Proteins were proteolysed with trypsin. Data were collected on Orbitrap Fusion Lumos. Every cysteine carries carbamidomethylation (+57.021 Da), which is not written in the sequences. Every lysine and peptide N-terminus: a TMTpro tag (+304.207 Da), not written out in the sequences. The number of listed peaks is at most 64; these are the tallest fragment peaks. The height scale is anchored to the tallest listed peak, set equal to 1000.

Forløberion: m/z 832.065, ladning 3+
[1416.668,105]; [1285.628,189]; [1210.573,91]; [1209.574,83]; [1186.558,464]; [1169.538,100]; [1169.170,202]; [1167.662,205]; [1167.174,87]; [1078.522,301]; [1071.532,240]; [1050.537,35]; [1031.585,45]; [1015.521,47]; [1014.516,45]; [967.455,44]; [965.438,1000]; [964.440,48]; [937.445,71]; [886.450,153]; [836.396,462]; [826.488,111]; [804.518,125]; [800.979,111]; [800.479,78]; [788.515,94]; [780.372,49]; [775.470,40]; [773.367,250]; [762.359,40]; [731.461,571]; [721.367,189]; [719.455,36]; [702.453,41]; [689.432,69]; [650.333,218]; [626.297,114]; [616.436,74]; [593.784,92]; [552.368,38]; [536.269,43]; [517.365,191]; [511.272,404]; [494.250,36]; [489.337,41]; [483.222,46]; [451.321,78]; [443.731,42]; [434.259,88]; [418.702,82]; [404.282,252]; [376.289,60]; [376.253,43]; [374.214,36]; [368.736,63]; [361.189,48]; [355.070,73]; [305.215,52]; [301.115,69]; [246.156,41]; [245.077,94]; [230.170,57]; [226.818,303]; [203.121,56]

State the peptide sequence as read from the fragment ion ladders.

With m/z 832.065 and charge 3+, the precursor has a neutral mass of 2493.173 Da.

The y series is read from the C-terminus and starts from water plus a proton (19.018):
y2 246.156: +227.138 = a mass that would fit A + R, or L/I + N, or Q + V
y3 374.214: +128.058 = Q
y4 511.272: +137.058 = H
y5 626.297: +115.025 = D
y6 773.367: +147.070 = F
y7 886.450: +113.083 = L/I
y8 1014.516: +128.066 = Q
y9 1071.532: +57.016 = G
y10 1186.558: +115.026 = possibly D
y11 1285.628: +99.070 = V
y12 1416.668: +131.040 = M
How far from the last y ion to MH+? 1077.51 = a gap, not read here

For the b series, read from the N-terminus and start from a proton (1.007):
b1 434.259: +433.252 = E with the terminal +304.21
b3 650.333: +216.074 = a mass that would fit D + T, or E + S
b4 721.367: +71.034 = A
b5 836.396: +115.029 = D
b6 965.438: +129.042 = E
b7 1078.522: +113.084 = L/I

From these steps alone: E<216.074>ADELMV<115.026>GQLFDHQ<227.138>. L stands for leucine or isoleucine, which have the same mass.

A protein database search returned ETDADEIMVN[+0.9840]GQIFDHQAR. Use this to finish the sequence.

216.074 = TD (calculated 216.075)
115.026 = N[+0.9840] (calculated 115.027)
227.138 = AR (calculated 227.138)
Total: 2493.177 Da calculated, 2493.173 Da from the precursor.

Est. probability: 0.99
Assignments:
| m/z | ion |
|---|---|
| 245.077 | int(DE) |
| 246.156 | y2 |
| 301.115 | int(N[+0.9840]GQ) |
| 305.215 | tag ion |
| 374.214 | y3 |
| 434.259 | b1 |
| 443.731 | y7^2 |
| 494.250 | y4-NH3 |
| 511.272 | y4 |
| 536.269 | y9^2 |
| 593.784 | y10^2 |
| 626.297 | y5 |
| 650.333 | b3 |
| 721.367 | b4 |
| 773.367 | y6 |
| 836.396 | b5 |
| 886.450 | y7 |
| 937.445 | a6 |
| 965.438 | b6 |
| 1014.516 | y8 |
| 1015.521 | y8 13C |
| 1071.532 | y9 |
| 1078.522 | b7 |
| 1169.538 | y10-NH3 |
| 1186.558 | y10 |
| 1285.628 | y11 |
| 1416.668 | y12 |